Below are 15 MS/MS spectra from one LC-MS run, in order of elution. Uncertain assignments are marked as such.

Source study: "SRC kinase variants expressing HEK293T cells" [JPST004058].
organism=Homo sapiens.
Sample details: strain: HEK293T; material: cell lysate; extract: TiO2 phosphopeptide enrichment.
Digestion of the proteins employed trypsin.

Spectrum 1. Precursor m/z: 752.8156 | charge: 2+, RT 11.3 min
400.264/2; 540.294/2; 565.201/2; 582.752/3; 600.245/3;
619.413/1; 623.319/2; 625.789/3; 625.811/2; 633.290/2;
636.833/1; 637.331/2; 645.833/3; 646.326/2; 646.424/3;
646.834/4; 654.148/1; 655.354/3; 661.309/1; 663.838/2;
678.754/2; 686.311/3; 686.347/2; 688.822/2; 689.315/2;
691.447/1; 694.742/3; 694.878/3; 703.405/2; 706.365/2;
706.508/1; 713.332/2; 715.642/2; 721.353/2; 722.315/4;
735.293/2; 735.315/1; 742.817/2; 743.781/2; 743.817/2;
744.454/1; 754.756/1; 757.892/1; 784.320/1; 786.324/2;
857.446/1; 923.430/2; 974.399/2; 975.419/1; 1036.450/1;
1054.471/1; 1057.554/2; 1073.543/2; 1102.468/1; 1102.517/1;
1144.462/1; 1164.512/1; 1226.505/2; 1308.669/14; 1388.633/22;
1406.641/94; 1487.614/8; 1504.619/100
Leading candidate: SS[+79.9663]PVNRPSS[+79.9663]ATNK
How sure: 40%
Competing matches: S[+79.9663]SPVNRPSS[+79.9663]ATNK 15%; SS[+79.9663]PVNRPSSAT[+79.9663]NK 15%; SS[+79.9663]PVNRPS[+79.9663]SATNK 10%
Positional isomers that this scan does not fully resolve.
Explained peaks, assuming the first: y5 600.245, y7 784.320, y9 1054.471, y11++ 625.789, b5 565.201, y7-H3PO4 686.347, y9-H2O 1036.450, b6-H3PO4 623.319, b9-H3PO4 974.399, p-H2O++ 743.817, p 1504.619

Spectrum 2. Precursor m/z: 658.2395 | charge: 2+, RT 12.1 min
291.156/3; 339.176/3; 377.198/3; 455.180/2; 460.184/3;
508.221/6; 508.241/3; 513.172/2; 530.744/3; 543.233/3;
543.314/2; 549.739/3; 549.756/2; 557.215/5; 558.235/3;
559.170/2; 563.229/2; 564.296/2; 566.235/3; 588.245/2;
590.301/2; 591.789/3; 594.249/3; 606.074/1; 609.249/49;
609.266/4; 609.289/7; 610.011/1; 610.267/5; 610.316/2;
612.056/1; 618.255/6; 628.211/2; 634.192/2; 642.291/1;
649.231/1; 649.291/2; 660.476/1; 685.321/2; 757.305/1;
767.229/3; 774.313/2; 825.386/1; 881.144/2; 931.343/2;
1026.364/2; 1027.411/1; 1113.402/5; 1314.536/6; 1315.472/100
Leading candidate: SDLY[+79.9663]S[+79.9663]SGRDR
How sure: 80%
Competing matches: SDLY[+79.9663]SS[+79.9663]GRDR 10%
Positional isomers that this scan does not fully resolve.
Explained peaks, assuming the first: y5 590.301, y6 757.305, y8 1113.402, y8++ 557.215, b4 559.170, y8-H3PO4++ 508.221, b5-H3PO4 628.211, p-H3PO4++ 609.249, p-H2O++ 649.231, p 1315.472

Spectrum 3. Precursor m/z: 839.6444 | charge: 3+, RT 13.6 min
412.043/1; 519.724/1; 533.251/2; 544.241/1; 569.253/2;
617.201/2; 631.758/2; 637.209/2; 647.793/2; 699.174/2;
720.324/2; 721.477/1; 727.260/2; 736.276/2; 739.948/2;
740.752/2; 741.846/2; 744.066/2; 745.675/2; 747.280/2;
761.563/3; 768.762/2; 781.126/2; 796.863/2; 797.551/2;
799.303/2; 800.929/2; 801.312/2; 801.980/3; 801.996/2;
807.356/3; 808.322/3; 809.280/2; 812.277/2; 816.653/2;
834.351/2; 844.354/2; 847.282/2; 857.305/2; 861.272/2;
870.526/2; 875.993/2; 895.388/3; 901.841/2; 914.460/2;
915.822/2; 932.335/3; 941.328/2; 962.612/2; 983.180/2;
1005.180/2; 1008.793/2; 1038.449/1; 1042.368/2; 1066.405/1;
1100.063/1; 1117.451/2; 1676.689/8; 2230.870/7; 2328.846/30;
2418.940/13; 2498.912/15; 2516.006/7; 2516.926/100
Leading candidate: STPES[+79.9663]GDSDKES[+79.9663]VGSSSTSNEGGR
How sure: 20%
Competing matches: ST[+79.9663]PESGDSDKES[+79.9663]VGSSSTSNEGGR 15%; S[+79.9663]TPESGDSDKES[+79.9663]VGSSSTSNEGGR 15%; STPESGDS[+79.9663]DKES[+79.9663]VGSSSTSNEGGR 10%
Positional isomers that this scan does not fully resolve.
Explained peaks, assuming the first: y7 720.324, y8 807.356, y11 1038.449, y11++ 519.724, y12++ 569.253, y16 1676.689, y22 2328.846, b14++ 768.762, b15++ 812.277, y22-H3PO4 2230.870, b16-NH3++ 847.282, b18-NH3++ 941.328, p 2516.926

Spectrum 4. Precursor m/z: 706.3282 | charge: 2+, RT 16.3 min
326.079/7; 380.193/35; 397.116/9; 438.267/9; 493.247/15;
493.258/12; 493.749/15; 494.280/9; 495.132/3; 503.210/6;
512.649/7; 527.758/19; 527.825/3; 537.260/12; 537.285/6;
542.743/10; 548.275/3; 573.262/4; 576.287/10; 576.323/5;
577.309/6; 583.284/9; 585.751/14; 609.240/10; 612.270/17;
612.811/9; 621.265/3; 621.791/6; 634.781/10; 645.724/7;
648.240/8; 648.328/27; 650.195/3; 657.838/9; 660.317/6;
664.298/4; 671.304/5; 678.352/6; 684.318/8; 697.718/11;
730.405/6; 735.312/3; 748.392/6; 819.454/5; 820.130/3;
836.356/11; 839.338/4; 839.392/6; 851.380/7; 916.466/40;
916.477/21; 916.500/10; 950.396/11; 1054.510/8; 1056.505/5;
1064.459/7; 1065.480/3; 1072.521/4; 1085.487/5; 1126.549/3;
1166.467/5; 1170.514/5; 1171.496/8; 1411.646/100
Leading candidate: AVASS[+79.9663]PAATNSEVK
How sure: 95%
Intensity explained: 37%; Order not shown by the fragments: A1-V2, S4-S5, P6-A7, S11-E12, V13-K14
Explained peaks: y5 576.287, y7 748.392, y9 916.477, y11 1170.514, y11++ 585.751, y12++ 621.265, b8 735.312, b9 836.356, b10 950.396, b12 1166.467, y6-NH3 660.317, y10-H2O 1065.480, y10-H3PO4++ 493.247, y11-H3PO4 1072.521, y12-H2O++ 612.270, p 1411.646, y10-H3PO4++ iso1 493.749

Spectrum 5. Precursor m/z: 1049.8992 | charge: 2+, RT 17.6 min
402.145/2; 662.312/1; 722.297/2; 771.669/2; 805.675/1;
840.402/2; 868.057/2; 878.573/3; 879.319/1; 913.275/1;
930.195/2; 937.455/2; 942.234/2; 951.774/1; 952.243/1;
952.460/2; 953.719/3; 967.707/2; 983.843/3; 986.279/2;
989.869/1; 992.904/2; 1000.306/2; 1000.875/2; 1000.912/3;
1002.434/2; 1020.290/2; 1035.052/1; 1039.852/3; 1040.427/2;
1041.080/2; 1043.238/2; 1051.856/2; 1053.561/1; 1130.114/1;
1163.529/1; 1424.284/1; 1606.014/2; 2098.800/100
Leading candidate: SSS[+79.9663]PC[+57.0215]RT[+79.9663]PEPDNDAHLR
How sure: 15%
Competing matches: S[+79.9663]SSPC[+57.0215]RT[+79.9663]PEPDNDAHLR 10%; S[+79.9663]SS[+79.9663]PC[+57.0215]RTPEPDNDAHLR 10%; SS[+79.9663]S[+79.9663]PC[+57.0215]RTPEPDNDAHLR 5%
Positional isomers that this scan does not fully resolve.
Explained peaks, assuming the first: y7 840.402, y8 937.455, y10 1163.529, p-H3PO4++ 1000.912, p 2098.800

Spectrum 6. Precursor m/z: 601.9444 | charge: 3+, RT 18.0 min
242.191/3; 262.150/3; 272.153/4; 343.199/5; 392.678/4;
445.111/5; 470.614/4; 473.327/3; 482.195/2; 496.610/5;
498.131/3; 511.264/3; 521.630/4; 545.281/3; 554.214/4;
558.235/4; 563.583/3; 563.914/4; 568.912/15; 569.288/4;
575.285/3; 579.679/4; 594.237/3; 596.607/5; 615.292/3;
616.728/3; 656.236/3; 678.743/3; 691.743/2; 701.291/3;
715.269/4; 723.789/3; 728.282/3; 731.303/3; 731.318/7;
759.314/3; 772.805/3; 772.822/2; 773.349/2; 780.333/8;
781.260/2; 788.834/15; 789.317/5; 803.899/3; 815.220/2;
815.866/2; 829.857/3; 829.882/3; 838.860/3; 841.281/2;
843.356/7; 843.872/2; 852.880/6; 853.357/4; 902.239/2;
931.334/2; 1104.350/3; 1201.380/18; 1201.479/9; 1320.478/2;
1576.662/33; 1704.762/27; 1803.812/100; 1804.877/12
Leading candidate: VKDEY[+79.9663]SERDENVLK
How sure: 90%
Intensity explained: 50%; Order not shown by the fragments: E4-Y5, S6-E7, R8-V12, L13-K14
Explained peaks: y9++ 545.281, y11++ 731.318, y12 1576.662, y12++ 788.834, y13 1704.762, y13++ 852.880, b3 343.199, b5 715.269, b7 931.334, b12++ 772.822, y13-H2O++ 843.872, p-H3PO4+++ 569.288, p 1803.812

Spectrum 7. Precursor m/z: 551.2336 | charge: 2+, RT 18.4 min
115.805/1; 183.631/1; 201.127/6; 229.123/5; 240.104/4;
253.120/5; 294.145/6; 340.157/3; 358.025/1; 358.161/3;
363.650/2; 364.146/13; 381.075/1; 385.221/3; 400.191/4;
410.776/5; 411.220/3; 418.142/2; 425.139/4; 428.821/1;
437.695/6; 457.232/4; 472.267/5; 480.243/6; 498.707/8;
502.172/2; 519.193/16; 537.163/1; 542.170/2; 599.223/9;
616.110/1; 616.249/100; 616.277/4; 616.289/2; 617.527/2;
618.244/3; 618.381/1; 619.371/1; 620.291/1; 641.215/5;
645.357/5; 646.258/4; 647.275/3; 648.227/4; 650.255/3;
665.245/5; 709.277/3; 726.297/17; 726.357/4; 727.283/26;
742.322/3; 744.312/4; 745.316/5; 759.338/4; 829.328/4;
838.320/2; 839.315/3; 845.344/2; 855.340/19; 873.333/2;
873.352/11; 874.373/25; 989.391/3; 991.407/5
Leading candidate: DLEQPTY[+79.9663]R
How sure: 99%
Intensity explained: 57%; Order not shown by the fragments: D1-L2, Y7-R8
Explained peaks: y2 418.142, y3 519.193, y4 616.249, y5 744.312, y6 873.352, b2 229.123, b3 358.161, y3-NH3 502.172, y4-NH3 599.223, y5-H2O 726.297, y5-NH3 727.283, y5-H2O++ 363.650, y5-NH3++ 364.146, y6-H2O 855.340, b3-H2O 340.157, a2 201.127

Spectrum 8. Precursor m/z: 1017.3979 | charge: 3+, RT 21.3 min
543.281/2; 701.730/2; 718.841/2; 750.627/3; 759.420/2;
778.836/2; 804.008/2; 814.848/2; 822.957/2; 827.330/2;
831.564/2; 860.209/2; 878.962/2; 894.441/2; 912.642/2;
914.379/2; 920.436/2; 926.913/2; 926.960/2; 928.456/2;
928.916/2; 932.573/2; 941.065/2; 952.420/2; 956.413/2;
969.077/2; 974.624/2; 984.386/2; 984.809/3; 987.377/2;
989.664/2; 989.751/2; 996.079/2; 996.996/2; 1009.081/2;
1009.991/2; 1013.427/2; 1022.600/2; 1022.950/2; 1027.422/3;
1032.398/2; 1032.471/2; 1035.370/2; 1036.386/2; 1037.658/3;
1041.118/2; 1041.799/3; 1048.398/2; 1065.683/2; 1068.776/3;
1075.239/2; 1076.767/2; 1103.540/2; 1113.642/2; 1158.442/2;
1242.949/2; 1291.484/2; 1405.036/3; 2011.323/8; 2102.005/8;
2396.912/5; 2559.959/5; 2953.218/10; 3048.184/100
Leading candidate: ASHPTAESSSEQGASEADIDSDSGYC[+57.0215]S[+79.9663]PK
How sure: 30%
Competing matches: ASHPTAESSSEQGASEADIDSDSGY[+79.9663]C[+57.0215]SPK 10%; ASHPTAESSSEQGASEADIDSDS[+79.9663]GYC[+57.0215]SPK 10%; ASHPTAESSSEQGASEADIDS[+79.9663]DSGYC[+57.0215]SPK 5%
Positional isomers that this scan does not fully resolve.
Explained peaks, assuming the first: y19++ 1048.398, b16++ 778.836

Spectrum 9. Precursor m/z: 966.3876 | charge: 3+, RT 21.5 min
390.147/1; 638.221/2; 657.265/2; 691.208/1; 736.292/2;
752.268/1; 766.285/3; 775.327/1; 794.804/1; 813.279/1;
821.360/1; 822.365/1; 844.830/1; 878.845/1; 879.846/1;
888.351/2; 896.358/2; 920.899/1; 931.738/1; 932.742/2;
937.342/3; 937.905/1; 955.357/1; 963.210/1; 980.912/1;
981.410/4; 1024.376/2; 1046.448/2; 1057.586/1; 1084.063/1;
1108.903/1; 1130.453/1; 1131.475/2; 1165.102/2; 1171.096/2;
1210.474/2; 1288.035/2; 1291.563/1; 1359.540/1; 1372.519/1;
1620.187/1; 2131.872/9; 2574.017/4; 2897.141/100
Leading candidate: YC[+57.0215]ADQQPENHEVDTSVSGAGC[+57.0215]TTY[+79.9663]K
How sure: 90%
Intensity explained: 77%; Order not shown by the fragments: Y1-C2, A3-Q5, P7-N9, H10-E11, D13-T14, S15-V16, G18-G20, C21-T23, Y24-K25
Explained peaks: y2 390.147, y5 752.268, y8 937.342, y9 1024.376, y11 1210.474, y16++ 896.358, y19 2131.872, y20++ 1130.453, y23 2574.017, b5 638.221, b6 766.285, b11 1372.519, b12++ 736.292, b17++ 980.912, b15-H2O++ 878.845, p 2897.141

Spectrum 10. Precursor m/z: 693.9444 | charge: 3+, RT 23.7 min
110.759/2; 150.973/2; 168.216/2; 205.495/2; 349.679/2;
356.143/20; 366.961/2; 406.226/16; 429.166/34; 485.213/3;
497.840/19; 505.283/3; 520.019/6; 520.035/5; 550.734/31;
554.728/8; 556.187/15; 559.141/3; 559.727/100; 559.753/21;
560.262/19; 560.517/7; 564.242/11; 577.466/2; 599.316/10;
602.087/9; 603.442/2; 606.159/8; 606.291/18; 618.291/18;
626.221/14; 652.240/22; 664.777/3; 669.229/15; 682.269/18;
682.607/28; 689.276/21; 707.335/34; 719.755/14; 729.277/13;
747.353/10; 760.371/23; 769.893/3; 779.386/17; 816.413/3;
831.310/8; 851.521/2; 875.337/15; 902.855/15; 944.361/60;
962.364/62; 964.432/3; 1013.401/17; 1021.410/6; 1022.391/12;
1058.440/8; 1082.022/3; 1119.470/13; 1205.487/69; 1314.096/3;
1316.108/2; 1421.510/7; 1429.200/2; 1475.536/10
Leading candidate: EESRDEESPY[+79.9663]ATSLYHS
How sure: 90%
Intensity explained: 50%; Order not shown by the fragments: E1-E7, Y10-A11, S13-S17
Explained peaks: y5 606.291, y6 707.335, y8 1021.410, y9++ 559.727, y10 1205.487, b7 875.337, b8 962.364, y7-H2O 760.371, y9-H2O++ 550.734, y15-NH3++ 902.855, b6-NH3 729.277, b7-H2O++ 429.166, b8-H2O 944.361

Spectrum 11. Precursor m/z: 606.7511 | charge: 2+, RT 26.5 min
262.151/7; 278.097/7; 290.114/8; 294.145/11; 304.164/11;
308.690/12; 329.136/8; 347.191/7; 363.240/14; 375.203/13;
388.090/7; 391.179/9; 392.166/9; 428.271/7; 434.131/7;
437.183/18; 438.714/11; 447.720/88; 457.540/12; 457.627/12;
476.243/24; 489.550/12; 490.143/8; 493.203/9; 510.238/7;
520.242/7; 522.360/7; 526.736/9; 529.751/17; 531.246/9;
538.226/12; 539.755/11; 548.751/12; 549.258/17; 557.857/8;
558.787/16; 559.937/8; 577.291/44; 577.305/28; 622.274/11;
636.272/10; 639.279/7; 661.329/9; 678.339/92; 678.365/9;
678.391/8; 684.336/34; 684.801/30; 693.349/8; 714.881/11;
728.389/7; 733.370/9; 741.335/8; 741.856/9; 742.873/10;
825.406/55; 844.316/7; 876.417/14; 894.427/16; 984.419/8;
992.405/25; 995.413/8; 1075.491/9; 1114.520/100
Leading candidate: GYS[+79.9663]FTTTAER
How sure: 99%
Intensity explained: 40%; Order not shown by the fragments: G1-Y2, E9-R10
Explained peaks: y2 304.164, y3 375.203, y4 476.243, y5 577.291, y6 678.339, y7 825.406, y8 992.405, b3 388.090, y8-H3PO4 894.427, y8-H3PO4++ 447.720, b3-H3PO4 290.114, b4-H3PO4 437.183, b5-H3PO4 538.226, b6-H3PO4 639.279

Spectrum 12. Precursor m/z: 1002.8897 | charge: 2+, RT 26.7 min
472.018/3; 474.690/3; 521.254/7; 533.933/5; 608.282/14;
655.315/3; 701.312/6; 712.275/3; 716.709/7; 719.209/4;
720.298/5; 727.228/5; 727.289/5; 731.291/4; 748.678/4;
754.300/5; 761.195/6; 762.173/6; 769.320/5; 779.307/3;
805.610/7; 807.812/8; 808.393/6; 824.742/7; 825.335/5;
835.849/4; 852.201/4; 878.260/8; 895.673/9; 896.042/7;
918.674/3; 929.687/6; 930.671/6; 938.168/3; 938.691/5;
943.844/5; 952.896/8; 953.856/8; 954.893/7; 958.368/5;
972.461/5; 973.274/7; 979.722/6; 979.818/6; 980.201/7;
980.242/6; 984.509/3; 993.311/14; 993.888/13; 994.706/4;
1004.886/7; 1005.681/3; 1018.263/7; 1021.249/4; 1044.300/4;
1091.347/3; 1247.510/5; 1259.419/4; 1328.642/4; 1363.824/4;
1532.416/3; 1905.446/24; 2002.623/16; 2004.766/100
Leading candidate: IY[+79.9663]C[+57.0215]SDGEEYTVSSC[+57.0215]VR
How sure: 55%
Competing matches: IYC[+57.0215]S[+79.9663]DGEEYTVSSC[+57.0215]VR 30%
Positional isomers that this scan does not fully resolve.
Explained peaks, assuming the first: y4 521.254, y5 608.282, y7 808.393, y12++ 701.312, b5 719.209, p-H2O++ 993.888, p 2004.766

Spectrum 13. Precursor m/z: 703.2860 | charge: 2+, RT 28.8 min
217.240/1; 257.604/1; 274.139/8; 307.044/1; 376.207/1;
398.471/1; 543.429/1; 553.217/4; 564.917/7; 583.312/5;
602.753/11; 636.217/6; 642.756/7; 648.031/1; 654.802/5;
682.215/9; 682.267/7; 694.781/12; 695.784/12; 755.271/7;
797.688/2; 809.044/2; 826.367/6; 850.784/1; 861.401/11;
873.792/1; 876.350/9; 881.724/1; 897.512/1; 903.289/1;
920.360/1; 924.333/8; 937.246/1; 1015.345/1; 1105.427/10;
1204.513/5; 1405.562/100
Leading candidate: DSVY[+79.9663]HIEC[+57.0215]FR
How sure: 60%
Competing matches: DS[+79.9663]VYHIEC[+57.0215]FR 30%
Positional isomers that this scan does not fully resolve.
Explained peaks, assuming the first: y6 861.401, b5 682.215, b7 924.333, a3 274.139, p-NH3++ 694.781, p 1405.562

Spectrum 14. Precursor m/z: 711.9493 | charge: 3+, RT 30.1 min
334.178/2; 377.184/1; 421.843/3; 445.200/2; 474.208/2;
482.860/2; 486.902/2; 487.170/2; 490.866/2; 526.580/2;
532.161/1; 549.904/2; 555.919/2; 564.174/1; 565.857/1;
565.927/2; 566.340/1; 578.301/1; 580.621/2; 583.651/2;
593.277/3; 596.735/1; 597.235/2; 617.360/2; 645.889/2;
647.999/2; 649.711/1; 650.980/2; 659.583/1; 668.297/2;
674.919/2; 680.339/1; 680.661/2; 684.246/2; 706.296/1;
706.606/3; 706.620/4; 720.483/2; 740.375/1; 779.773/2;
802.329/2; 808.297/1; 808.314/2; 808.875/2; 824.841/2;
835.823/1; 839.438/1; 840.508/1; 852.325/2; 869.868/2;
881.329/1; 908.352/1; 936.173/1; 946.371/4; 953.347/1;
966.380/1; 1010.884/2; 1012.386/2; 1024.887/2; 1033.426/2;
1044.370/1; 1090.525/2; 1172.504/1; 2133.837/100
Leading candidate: LEY[+79.9663]NY[+79.9663]NSHNVYIMADK
How sure: 85%
Intensity explained: 52%; Order not shown by the fragments: N4-S7, H8-N9, Y11-I12, M13-K16
Explained peaks: y6 740.375, y7 839.438, y9 1090.525, y13++ 824.841, y14++ 946.371, y15++ 1010.884, b12++ 835.823, p 2133.837

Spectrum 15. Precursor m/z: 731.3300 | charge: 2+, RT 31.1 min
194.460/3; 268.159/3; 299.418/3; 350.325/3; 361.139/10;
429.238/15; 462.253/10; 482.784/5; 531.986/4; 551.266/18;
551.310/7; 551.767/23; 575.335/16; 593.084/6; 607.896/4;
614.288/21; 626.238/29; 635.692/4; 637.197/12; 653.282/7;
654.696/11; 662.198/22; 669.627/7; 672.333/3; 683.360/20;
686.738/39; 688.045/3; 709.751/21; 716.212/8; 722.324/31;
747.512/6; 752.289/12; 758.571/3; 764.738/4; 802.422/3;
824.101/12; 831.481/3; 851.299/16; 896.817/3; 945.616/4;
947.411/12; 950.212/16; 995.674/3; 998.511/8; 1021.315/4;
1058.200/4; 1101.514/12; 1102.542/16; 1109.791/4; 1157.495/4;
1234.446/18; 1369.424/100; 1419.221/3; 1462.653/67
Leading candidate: ESGSPY[+79.9663]SVLVDTK
How sure: 85%
Intensity explained: 20%; Order not shown by the fragments: E1-S4, P5-V8, V10-K13
Explained peaks: y4 462.253, y5 575.335, y9 1101.514, y9++ 551.266, b4 361.139, y11-H2O++ 614.288, p-H2O++ 722.324, y9++ iso1 551.767